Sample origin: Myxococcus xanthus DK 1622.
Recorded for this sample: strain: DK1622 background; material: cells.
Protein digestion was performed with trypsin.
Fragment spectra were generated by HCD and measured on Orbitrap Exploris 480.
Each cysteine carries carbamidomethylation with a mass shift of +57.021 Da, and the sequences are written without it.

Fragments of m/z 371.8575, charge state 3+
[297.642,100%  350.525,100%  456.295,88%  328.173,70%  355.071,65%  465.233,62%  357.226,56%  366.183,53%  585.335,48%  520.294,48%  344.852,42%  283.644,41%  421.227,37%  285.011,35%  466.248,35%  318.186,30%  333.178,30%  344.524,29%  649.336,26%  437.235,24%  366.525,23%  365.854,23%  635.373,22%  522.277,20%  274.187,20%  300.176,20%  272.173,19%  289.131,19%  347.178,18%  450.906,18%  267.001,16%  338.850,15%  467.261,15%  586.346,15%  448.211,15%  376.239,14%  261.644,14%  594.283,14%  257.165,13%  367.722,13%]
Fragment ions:
274.187 y2 +VR
421.227 y3 +M[Oxidation]
520.294 y4 +V
649.336 y5 +E
328.173 b3 +RGN
465.233 b4 +H
594.283 b5 +E
297.642 b5++
347.178 b6++ +V
257.165 y2-NH3
357.226 y3-CH4SO
456.295 y4-CH4SO
585.335 y5-CH4SO
448.211 b4-NH3
289.131 b5-NH3++
300.176 a3
437.235 a4
350.525 parent-CH4SO+++
365.854 parent-H2O+++
366.183 parent-NH3+++
Peptide call: RGNHEVM[Oxidation]VR
Match confidence: 0.99
Molecular formula: C44H76N18O14S
Precursor mass error: -0.2 ppm
Bonds covered: 5 of 8
Taxon: Myxococcus xanthus
Order taken from the database: R1-N3, V8-R9